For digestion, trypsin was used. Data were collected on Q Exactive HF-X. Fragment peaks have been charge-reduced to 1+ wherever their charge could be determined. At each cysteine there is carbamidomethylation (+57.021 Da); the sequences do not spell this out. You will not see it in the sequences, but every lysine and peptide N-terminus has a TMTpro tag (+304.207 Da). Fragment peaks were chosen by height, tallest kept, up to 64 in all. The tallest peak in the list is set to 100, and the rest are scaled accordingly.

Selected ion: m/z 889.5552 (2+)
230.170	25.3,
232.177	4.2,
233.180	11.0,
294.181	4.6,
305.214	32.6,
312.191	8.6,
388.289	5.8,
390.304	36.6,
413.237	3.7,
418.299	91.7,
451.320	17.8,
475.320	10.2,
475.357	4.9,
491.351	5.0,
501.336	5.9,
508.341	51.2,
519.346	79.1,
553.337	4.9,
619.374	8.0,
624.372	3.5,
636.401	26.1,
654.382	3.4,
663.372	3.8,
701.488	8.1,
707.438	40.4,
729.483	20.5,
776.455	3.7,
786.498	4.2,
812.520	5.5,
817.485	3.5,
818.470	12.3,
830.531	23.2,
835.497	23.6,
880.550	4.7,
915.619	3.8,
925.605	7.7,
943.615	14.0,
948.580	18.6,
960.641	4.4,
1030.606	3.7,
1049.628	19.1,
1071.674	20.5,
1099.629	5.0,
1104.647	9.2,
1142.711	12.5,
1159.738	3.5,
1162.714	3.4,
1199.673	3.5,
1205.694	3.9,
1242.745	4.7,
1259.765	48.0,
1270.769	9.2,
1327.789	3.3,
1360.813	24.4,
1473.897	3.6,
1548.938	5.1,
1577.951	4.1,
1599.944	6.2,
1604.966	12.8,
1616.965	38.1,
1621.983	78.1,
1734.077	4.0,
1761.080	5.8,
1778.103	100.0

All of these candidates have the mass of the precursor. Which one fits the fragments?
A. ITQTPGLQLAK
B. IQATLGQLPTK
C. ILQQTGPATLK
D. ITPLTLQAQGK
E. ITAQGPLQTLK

D. The counts of b and y ions that match are 6 for A, 4 for B, 5 for C, 19 for D and 6 for E.

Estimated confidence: 99%
Annotated peaks:
* 294.18 = int(TPL-H2O)
* 305.21 = cleaved tag
* 312.19 = int(TPL)
* 390.30 = a1
* 413.24 = int(TPLT)
* 418.30 = b1
* 451.32 = y1
* 491.35 = a2
* 501.34 = b2-H2O
* 508.34 = y2
* 519.35 = b2
* 553.34 = int(PLTLQ)
* 619.37 = y3-NH3
* 624.37 = int(PLTLQA)
* 636.40 = y3
* 701.49 = a4
* 707.44 = y4
* 729.48 = b4
* 812.52 = b5-H2O
* 818.47 = y5-NH3
* 830.53 = b5
* 835.50 = y5
* 880.55 = precursor-H2O^2
* 915.62 = a6
* 925.61 = b6-H2O
* 943.62 = b6
* 948.58 = y6
* 1049.63 = y7
* 1071.67 = b7
* 1142.71 = b8
* 1162.71 = y8
* 1242.75 = y9-NH3
* 1259.77 = y9
* 1270.77 = b9
* 1327.79 = b10
* 1360.81 = y10
* 1778.10 = precursor